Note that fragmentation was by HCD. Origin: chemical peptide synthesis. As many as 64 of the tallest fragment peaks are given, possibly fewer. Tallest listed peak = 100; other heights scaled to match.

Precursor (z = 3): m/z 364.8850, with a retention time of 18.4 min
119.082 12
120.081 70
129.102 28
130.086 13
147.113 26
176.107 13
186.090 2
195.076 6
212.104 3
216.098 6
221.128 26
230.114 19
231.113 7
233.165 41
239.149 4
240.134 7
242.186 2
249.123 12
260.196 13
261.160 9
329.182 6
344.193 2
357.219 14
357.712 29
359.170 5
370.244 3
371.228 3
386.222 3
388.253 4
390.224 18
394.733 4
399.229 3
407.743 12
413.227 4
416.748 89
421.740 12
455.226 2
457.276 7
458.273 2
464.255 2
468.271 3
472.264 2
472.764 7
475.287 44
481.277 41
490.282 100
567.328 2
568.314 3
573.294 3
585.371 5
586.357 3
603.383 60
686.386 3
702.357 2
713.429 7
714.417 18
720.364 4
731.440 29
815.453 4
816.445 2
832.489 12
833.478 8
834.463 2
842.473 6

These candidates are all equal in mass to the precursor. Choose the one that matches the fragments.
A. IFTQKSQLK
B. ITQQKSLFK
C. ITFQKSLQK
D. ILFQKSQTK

IFTQKSQLK, candidate A.

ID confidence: firm, 99%
Fragment ions: imm(F) (120.08) | y1-H2O (129.10) | y1-NH3 (130.09) | y1 (147.11) | int. TQ-H2O (212.10) | int. SQ (216.10) | int. FT-CO (221.13) | int. TQ (230.11) | int. FT-H2O (231.11) | a2 (233.17) | y2-H2O (242.19) | int. FT (249.12) | y2 (260.20) | b2 (261.16) | int. SQL (329.18) | b3-H2O (344.19) | y6-H2O^2 (357.22) | y6-NH3^2 (357.71) | y3-H2O (370.24) | y3-NH3 (371.23) | y3 (388.25) | y7-H2O^2 (407.74) | y7^2 (416.75) | y4-H2O (457.28) | y4 (475.29) | y8-H2O^2 (481.28) | y8^2 (490.28) | y5-H2O (585.37) | y5-NH3 (586.36) | y5 (603.38) | y6-H2O (713.43) | y6-NH3 (714.42) | y6 (731.44) | y7 (832.49)